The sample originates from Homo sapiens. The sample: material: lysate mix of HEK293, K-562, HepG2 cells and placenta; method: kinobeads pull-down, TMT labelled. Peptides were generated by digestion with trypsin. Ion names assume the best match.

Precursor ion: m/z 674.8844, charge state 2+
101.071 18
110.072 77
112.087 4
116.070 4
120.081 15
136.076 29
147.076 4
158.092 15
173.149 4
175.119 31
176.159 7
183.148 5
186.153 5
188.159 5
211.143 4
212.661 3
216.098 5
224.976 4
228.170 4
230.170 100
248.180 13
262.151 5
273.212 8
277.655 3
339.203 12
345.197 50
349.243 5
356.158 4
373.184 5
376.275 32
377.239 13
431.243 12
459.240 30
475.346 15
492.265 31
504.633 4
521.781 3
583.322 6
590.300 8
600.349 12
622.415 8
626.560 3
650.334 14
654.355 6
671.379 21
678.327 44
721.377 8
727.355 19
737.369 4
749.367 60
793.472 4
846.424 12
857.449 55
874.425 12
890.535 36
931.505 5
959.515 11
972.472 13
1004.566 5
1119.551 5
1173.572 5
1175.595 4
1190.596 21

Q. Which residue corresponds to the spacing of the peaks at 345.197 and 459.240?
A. The residue matching the gap of 114.043 is asparagine (N), residue mass 114.043.

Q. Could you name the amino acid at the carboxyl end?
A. Residue: lysine (K).

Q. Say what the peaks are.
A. 376.275 is y1 +K[TMT6plex], 475.346 is y2 +V, 622.415 is y3 +F, 793.472 is y5 +GN, 890.535 is y6 +P, 1004.566 is y7 +N, 345.197 is b1 +[TMT6plex]-D, 459.240 is b2 +N, 727.355 is b5 +PGN, 874.425 is b6 +F, 431.243 is a2, 120.081 is immonium F, 230.170 is whole tag

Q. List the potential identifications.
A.
1. [TMT6plex]-DNPGNFVK[TMT6plex] - 0.99

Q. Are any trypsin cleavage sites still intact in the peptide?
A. No, none.

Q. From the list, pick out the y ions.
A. y1, y2, y3, y5, y6 and y7.

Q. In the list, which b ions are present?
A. b1, b2, b5 and b6.